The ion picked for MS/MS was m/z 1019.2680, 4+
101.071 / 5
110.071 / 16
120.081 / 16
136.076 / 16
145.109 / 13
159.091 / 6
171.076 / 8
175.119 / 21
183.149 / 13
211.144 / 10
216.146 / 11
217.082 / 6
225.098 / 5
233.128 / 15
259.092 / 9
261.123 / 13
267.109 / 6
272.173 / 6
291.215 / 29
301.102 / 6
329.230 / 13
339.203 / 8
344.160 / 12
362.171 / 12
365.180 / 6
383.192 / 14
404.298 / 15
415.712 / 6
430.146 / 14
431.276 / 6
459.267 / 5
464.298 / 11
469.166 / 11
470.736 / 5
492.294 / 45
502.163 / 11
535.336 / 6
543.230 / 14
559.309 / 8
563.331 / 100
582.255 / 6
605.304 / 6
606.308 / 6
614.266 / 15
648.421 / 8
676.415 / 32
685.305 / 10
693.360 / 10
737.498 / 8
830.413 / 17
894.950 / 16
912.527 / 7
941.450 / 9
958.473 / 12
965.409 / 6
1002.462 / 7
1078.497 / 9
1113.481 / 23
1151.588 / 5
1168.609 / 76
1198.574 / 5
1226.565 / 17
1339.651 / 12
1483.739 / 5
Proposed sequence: (+144.10)-ALYAIPGLDYVSHEDILPYTSTDQVPIQHELFER, 0.90
Modified residues: an iTRAQ 4-plex tag on the N-terminus; Cleavages seen: 11 of 33; Source protein: Polymerase delta-interacting protein 2 (Poldip2, Q91VA6); Location: 166-199; Observed mass: 4073.043 Da
Fragment ions: 175.119 y1 | 693.360 y5 | 830.413 y6 | 415.712 y6^2 | 958.473 y7 | 1168.609 y9 | 216.146 b1 | 329.230 b2 | 492.294 b3 | 563.331 b4 | 676.415 b5 | 894.950 b15^2 | 941.450 y7-NH3 | 470.736 y7-H2O^2 | 1151.588 y9-NH3 | 464.298 a3 | 535.336 a4 | 648.421 a5 | 183.149 internal-IP-CO | 211.144 internal-IP | 217.082 internal-TD | 225.098 internal-SH | 233.128 internal-PY-CO | 261.123 internal-PY | 267.109 internal-HE | 339.203 internal-PIQ | 344.160 internal-PYT-H2O | 362.171 internal-PYT | 383.192 internal-PGLD | 469.166 internal-SHED | 605.304 internal-PIQHE | 101.071 imm. Q | 110.071 imm. H | 120.081 imm. F | 136.076 imm. Y | 145.109 whole tag

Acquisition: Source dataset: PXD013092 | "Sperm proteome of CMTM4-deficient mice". organism=Mus musculus. Enzymatic digestion was performed using trypsin. Spectra from Q Exactive.